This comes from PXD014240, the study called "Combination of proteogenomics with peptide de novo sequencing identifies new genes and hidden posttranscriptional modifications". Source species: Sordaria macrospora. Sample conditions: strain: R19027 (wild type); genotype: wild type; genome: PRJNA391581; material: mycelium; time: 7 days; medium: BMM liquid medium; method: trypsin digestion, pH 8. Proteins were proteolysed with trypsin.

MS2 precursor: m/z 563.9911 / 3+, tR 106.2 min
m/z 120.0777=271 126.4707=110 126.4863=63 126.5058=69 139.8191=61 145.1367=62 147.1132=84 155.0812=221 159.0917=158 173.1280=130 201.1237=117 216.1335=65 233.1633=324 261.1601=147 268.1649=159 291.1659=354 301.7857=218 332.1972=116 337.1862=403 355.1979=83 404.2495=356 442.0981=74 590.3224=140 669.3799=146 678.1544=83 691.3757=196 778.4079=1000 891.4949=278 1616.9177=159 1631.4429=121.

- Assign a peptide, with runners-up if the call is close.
  * IFAPGLSILSTWIGSK, 99%

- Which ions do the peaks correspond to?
  y1 = 147.1132, PG internal = 155.0812, W immonium = 159.0917, LS-CO internal = 173.1280, LS internal = 201.1237, y2-H2O = 216.1335, a2 = 233.1633, b2 = 261.1601, PGL internal = 268.1649, y3 = 291.1659, b3 = 332.1972, y6-H2O^2 = 337.1862, PGLS internal = 355.1979, y4 = 404.2495, y5 = 590.3224, y6 = 691.3757, y7 = 778.4079, y8 = 891.4949

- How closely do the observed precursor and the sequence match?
  Calculation gives m/z 563.9907, hence an error of +0.8 ppm.

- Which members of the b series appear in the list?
  b2 and b3.